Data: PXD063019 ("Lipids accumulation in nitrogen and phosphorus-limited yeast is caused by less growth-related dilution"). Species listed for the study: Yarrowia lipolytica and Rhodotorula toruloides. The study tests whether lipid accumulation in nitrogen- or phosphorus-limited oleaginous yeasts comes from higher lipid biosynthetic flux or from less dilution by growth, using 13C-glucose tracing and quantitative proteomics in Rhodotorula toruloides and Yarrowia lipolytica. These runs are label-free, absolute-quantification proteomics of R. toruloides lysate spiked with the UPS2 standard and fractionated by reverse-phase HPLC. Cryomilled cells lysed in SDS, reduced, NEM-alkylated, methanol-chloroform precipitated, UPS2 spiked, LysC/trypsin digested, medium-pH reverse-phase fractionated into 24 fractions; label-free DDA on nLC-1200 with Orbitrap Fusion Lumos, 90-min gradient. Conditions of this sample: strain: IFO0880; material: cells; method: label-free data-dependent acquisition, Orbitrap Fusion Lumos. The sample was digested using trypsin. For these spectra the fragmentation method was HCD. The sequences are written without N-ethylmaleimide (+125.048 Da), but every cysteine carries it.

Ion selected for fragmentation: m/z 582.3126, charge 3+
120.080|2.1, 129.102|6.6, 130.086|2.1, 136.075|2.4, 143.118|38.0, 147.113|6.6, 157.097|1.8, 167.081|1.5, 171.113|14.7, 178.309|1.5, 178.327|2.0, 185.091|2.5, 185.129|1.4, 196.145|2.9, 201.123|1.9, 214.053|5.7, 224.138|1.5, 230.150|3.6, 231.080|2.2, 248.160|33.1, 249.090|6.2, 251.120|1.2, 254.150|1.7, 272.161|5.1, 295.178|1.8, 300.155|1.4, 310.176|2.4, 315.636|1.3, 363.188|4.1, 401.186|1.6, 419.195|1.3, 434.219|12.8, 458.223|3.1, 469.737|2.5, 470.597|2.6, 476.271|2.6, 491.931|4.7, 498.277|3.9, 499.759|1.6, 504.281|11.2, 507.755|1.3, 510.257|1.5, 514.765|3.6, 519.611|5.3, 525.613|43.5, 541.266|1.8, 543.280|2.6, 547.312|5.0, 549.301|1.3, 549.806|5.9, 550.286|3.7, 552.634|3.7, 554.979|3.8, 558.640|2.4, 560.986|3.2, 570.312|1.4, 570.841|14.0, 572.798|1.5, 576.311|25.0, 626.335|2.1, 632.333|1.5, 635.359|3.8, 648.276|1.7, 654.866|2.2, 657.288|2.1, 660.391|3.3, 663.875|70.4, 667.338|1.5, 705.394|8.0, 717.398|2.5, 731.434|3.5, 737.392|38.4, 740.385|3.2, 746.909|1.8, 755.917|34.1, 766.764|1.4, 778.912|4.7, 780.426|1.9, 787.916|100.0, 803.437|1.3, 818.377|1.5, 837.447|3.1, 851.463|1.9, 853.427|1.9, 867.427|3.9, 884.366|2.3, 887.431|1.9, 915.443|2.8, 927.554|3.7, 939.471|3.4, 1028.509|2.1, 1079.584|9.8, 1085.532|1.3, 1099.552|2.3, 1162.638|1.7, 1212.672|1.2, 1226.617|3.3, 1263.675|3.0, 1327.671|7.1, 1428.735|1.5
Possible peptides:
* AVTM[+15.9949]GEGRPVAIALDTK - near certain
PTMs: oxidation on M4
Molecular formula: C74H129N21O25S
Error: -1.7 ppm
Matched intensity: 76%
Bonds covered: 15 of 16
Observed mass: 1743.916 Da
Interpreted peaks: 129.102 [y1-18]; 130.086 [y1-17]; 143.118 [a2]; 147.113 [y1]; 171.113 [b2]; 185.129 [int(AI)]; 201.123 [int(VT)]; 230.150 [y2-18]; 231.080 [int(TM[+15.9949]-18)]; 248.160 [y2]; 249.090 [int(TM[+15.9949])]; 254.150 [b3-18]; 272.161 [b3]; 300.155 [int(ALD)]; 363.188 [y3]; 401.186 [b4-18]; 419.195 [b4]; 458.223 [b9^2]; 476.271 [y4]; 491.931 [y14^3]; 507.755 [b10^2]; 525.613 [y15^3]; 541.266 [b6-64]; 543.280 [b11^2]; 547.312 [y5]; 560.986 [precursor-64^3]; 570.841 [y11^2]; 576.311 [precursor-18^3]; 626.335 [b13-18^2]; 635.359 [y12^2]; 654.866 [y13-18^2]; 660.391 [y6]; 663.875 [y13^2]; 705.394 [y14-64^2]; 731.434 [y7]; 737.392 [y14^2]; 740.385 [b15-18^2]; 755.917 [y15-64^2]; 778.912 [y15-18^2]; 787.916 [y15^2]; 818.377 [b8]; 837.447 [y16^2]; 915.443 [b9]; 927.554 [y9]; 1085.532 [b11]